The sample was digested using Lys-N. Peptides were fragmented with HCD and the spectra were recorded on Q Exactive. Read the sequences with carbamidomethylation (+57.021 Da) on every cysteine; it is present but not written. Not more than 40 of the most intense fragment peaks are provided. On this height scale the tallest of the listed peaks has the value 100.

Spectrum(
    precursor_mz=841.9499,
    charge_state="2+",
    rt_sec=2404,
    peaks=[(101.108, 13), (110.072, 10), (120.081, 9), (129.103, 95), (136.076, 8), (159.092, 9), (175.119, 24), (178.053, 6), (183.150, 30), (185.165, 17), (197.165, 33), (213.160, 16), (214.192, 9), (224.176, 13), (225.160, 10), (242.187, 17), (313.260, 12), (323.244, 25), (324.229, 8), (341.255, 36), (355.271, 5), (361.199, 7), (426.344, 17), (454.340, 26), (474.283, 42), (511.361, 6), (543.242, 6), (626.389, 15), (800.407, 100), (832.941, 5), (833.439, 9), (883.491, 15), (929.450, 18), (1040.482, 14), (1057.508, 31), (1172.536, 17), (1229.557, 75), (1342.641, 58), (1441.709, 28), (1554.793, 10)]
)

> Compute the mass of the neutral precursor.
The neutral mass is 1681.885 Da, from (m/z − 1.00728) × 2.

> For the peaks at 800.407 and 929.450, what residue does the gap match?
The match is glutamate (E): gap 129.043, residue mass 129.043.

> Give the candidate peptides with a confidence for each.
KLVLGDQEPGGDLWR
How sure: secure

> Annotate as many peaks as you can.
  101.108 a1
  159.092 immonium W
  175.119 y1
  185.165 LV-CO internal
  213.160 LV internal
  214.192 a2
  224.176 b2-H2O
  225.160 b2-NH3
  242.187 b2
  313.260 a3
  323.244 b3-H2O
  324.229 b3-NH3
  341.255 b3
  361.199 y2
  426.344 a4
  454.340 b4
  474.283 y3
  511.361 b5
  626.389 b6
  800.407 y7
  832.941 precursor-H2O^2
  833.439 precursor-NH3^2
  883.491 b8
  929.450 y8
  1040.482 y9-NH3
  1057.508 y9
  1172.536 y10
  1229.557 y11
  1342.641 y12
  1441.709 y13
  1554.793 y14

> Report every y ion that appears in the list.
y1, y2, y3, y7, y8, y9, y10, y11, y12, y13 and y14.

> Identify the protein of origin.
Fibrinogen C-terminal domain-containing protein (BOX15_Mlig014133g2, A0A267H5G7), residues 235 to 249 (other genes whose proteins hold it: 2).